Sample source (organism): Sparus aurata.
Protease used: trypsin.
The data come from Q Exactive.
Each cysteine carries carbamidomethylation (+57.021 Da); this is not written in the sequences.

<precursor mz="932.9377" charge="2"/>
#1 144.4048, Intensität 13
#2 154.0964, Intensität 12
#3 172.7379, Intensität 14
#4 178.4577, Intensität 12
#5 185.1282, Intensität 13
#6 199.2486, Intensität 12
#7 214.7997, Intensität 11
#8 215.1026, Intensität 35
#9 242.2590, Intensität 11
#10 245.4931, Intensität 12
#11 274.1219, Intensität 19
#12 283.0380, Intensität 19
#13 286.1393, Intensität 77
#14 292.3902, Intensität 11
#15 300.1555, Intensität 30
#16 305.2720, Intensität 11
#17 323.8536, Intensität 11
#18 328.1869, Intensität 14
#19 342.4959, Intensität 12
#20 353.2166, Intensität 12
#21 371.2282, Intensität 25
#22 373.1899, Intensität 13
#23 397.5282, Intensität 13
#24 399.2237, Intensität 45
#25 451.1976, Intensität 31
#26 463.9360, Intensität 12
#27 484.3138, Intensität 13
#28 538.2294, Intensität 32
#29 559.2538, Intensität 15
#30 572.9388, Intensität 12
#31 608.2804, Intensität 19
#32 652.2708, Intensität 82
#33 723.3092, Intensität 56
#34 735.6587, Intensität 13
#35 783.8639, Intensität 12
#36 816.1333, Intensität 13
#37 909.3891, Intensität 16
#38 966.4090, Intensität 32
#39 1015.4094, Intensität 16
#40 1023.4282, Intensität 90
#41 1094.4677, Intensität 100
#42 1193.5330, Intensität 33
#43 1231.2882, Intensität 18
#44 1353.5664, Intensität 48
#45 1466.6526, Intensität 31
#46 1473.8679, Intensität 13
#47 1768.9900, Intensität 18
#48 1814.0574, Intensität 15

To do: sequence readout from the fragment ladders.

The precursor at m/z 932.9377 with charge 2+ has a neutral mass of 1863.861 Da.

Here is the y series, read from the C-terminus and starting from water plus a proton (19.018):
y ion 451.1976: +432.1798 = residues left unassigned
y ion 538.2294: +87.0318 = S
y ion 652.2708: +114.0414 = a mass that would fit N, or G + G
y ion 723.3092: +71.0384 = A
y ion 909.3891: +186.0799 = W
y ion 966.4090: +57.0199 = G
y ion 1023.4282: +57.0192 = G
y ion 1094.4677: +71.0395 = A
y ion 1193.5330: +99.0653 = V
y ion 1353.5664: +160.0334 = C(+57.02)
y ion 1466.6526: +113.0862 = L/I
Going from the last y ion to the whole peptide (MH+): 398.22 = residues left unassigned

The b-ion series, read from the N-terminus, with a start of 1.007 (one proton):
b2 215.1026: +214.0953 = a gap (could be D + V, in either order)
b3 286.1393: +71.0367 = A
b4 399.2237: +113.0844 = L/I

The steps fix [214.0953]ALLCVAGGWA[114.0414]S[432.1798], where a mass stands for residues that they leave open. L stands for leucine or isoleucine, which have the same mass.

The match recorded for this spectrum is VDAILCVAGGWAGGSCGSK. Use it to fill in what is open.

214.0953 Da is VD, whose residues add up to 214.095.
114.0414 Da is GG, whose residues add up to 114.043.
432.1798 Da is C(cam)GSK, whose residues add up to 432.179.
Whole peptide: calculated 1863.861 Da, measured 1863.861.

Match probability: 0.99
Peak assignments: 185.1282 is int. AI; 215.1026 is b2; 274.1219 is int. LC; 286.1393 is b3; 300.1555 is int. DAI; 371.2282 is a4; 373.1899 is int. LCV; 399.2237 is b4; 451.1976 is y4; 538.2294 is y5; 652.2708 is y7; 723.3092 is y8; 909.3891 is y9; 966.4090 is y10; 1023.4282 is y11; 1094.4677 is y12; 1193.5330 is y13; 1353.5664 is y14; 1466.6526 is y15